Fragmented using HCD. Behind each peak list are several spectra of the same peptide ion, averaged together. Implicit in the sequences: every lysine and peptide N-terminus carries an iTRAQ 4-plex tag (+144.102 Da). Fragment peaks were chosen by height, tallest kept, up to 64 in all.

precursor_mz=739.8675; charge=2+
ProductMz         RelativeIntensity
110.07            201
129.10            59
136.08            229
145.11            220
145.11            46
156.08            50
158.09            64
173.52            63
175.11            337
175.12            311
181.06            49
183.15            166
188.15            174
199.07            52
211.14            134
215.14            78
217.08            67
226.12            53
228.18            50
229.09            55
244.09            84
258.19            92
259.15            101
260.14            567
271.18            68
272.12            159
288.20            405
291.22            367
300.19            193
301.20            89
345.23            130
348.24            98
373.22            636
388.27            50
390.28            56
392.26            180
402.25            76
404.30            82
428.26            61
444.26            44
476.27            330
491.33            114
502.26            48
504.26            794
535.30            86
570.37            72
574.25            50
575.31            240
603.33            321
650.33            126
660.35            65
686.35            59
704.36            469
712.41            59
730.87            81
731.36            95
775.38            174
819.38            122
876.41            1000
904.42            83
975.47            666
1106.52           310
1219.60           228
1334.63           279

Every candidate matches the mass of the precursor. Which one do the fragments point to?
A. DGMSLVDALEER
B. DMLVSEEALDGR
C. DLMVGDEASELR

Option: C; peptide: DLMVGDEASELR. Ion matches (b and y): 3 for A, 9 for B and 15 for C.

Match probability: 98%
Annotation:
- tag ion, 145.11
- y(1)-NH3, 158.09
- y(1), 175.12
- internal-SE-H2O, 199.07
- internal-SE, 217.08
- b(1), 260.14
- y(2)-NH3, 271.18
- internal-VGD, 272.12
- y(2), 288.20
- a(2), 345.23
- b(2), 373.22
- a(3), 476.27
- b(3), 504.26
- y(5), 575.31
- b(4), 603.33
- b(5), 660.35
- y(6)-H2O, 686.35
- y(6), 704.36
- prec-H2O²⁺, 730.87
- prec-H2O²⁺ isotope, 731.36
- b(6), 775.38
- y(7), 819.38
- y(8), 876.41
- b(7), 904.42
- y(10), 1106.52
- y(11), 1219.60